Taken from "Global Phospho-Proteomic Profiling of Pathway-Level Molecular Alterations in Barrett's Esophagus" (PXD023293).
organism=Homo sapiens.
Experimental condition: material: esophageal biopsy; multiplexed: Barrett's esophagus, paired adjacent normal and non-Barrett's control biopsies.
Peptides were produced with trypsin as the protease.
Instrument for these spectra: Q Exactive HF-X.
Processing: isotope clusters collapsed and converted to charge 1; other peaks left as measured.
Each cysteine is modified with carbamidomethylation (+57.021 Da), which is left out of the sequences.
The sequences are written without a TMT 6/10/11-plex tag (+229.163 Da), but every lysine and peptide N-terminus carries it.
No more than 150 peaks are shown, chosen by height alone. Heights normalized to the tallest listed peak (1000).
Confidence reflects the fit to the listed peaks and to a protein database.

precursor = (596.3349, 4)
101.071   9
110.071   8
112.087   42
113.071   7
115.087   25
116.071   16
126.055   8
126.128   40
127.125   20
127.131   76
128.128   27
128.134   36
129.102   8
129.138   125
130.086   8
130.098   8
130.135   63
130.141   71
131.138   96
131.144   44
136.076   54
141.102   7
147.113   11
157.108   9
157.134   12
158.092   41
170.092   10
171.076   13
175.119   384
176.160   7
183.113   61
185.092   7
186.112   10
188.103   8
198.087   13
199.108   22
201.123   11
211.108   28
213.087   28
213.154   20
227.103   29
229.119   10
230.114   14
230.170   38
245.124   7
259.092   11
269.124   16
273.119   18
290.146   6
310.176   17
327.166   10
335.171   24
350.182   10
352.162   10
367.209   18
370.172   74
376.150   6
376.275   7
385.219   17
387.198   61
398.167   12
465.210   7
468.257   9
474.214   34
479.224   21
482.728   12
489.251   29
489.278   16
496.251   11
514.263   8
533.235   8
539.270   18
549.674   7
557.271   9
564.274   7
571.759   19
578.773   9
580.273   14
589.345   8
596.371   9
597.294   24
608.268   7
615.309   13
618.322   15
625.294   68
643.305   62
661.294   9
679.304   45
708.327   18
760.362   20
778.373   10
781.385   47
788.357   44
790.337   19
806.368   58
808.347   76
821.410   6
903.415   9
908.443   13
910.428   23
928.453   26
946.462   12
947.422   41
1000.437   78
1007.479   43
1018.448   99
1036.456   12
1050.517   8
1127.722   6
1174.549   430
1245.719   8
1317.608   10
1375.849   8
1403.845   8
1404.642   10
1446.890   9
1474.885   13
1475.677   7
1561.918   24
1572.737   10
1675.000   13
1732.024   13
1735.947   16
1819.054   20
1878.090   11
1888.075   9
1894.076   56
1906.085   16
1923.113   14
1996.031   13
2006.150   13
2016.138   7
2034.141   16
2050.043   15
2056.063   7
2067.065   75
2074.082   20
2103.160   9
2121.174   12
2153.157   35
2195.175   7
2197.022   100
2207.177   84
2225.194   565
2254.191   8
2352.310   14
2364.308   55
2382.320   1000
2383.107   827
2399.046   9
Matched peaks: imm Q 101.07, imm R-NH3 112.09, reporter ion 126.13, reporter ion 127.13, reporter ion 127.13, reporter ion 128.13, reporter ion 128.13, reporter ion 129.14, reporter ion 130.14, reporter ion 130.14, reporter ion 131.14, reporter ion 131.14, y1-H2O 157.11, y1-NH3 158.09, y1 175.12, tag ion 230.17, y2-NH3 245.12, b3 489.25, y5 564.27, y7 708.33, y8 821.41, y9 908.44, y11 1050.52, a7 1375.85, b7 1403.85, a8 1446.89, b8 1474.89, b9 1561.92, b10 1675.00, b11 1732.02, b12 1819.05, a13 1878.09, b13-H2O 1888.08, y14 1894.08, b13 1906.09, a14 2006.15, b14-H2O 2016.14, b14 2034.14, b15-H2O 2103.16, b15 2121.17, prec 2382.32
Proposed peptide: GSDEKKAASLGSSQSSR (90%)
Molecular formula: C90[13C]12H175N26[15N]3O35; Calculated monoisotopic mass: 2381.3119 Da; Backbone bonds with an ion: 12 of 16; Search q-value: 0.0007; Taxon: Homo sapiens; Neutral mass: 2381.310 Da